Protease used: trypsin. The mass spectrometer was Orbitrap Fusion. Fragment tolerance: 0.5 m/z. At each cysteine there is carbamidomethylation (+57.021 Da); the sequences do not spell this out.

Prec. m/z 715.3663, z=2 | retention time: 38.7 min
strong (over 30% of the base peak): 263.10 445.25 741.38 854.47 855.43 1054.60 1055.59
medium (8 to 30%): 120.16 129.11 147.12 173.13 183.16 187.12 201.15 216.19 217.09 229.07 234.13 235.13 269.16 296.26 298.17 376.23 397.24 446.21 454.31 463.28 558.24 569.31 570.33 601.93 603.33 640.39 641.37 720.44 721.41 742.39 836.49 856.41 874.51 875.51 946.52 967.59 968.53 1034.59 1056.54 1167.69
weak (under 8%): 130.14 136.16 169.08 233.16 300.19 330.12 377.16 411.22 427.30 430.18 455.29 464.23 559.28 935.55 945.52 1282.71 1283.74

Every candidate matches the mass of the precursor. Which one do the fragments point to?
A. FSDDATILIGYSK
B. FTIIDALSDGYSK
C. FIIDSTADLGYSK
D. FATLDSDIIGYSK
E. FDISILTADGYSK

Candidate E: FDISILTADGYSK. Series b and y, matched ions: 8 for A, 8 for B, 11 for C, 7 for D and 17 for E.

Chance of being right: 0.99
Marked peaks: 147.12 y1 +K | 234.13 y2 +S | 397.24 y3 +Y | 454.31 y4 +G | 569.31 y5 +D | 640.39 y6 +A | 741.38 y7 +T | 854.47 y8 +L | 967.59 y9 +I | 1054.60 y10 +S | 1167.69 y11 +I | 1282.71 y12 +D | 263.10 b2 +FD | 376.23 b3 +I | 463.28 b4 +S | 129.11 y1-H2O | 216.19 y2-H2O | 217.09 y2-NH3 | 836.49 y8-H2O | 445.25 b4-H2O | 558.24 b5-H2O | 235.13 a2 | 136.16 immonium Y | 446.21 b4-H2O M+1 | 455.29 y4 M+1 | 464.23 b4 M+1 | 570.33 y5 M+1 | 742.39 y7 M+1 | 855.43 y8 M+1 | 968.53 y9 M+1 | 1055.59 y10 M+1